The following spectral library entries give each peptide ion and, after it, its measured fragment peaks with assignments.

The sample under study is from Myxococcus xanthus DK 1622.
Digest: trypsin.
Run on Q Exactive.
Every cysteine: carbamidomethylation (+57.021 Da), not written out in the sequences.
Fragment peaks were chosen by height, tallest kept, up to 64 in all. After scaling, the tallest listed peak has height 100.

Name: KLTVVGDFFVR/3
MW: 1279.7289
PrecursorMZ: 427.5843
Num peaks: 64
101.071 3
101.108 1 a1
103.055 3
110.072 14
112.088 2 imm R-NH3
113.071 7
116.071 1
120.081 100 imm F
126.128 3
127.050 4
129.102 14 int(VG-CO)
130.086 1
142.097 3
145.061 3 int(GD-CO)
147.113 3
157.097 2 int(VG)
158.093 4 y1-NH3
161.074 1
173.056 6 int(GD)
173.128 4 int(TV-CO)
175.119 34 y1
183.150 10
197.165 4
201.124 7 int(TV)
203.128 3
214.191 5 a2
219.150 6 int(FV-CO)
235.108 10 int(DF-CO)
239.212 5
242.186 6 b2
247.143 4 int(FV)
257.160 7 y2-NH3
263.102 3 int(DF)
267.149 5 int(FF-CO)
272.124 4 int(VGD)
274.119 2
274.187 27 y2
284.666 4 y4 2+
295.144 3 int(FF)
296.197 3
306.159 8
320.124 3 int(GDF)
341.254 4
343.234 4 b3
382.233 4
396.297 3
404.229 5 y3-NH3
414.308 10 a4
421.191 3
421.256 52 y3
424.292 6 b4-H2O
425.280 2 b4-NH3
442.242 1
442.303 33 b4
513.377 2 a5
541.369 4 b5
550.226 2
550.299 2
551.302 4 y4-NH3
568.325 31 y4
683.354 8 y5
713.422 10 b7
722.364 7 y6-H2O
740.372 28 y6
Conf.: 0.99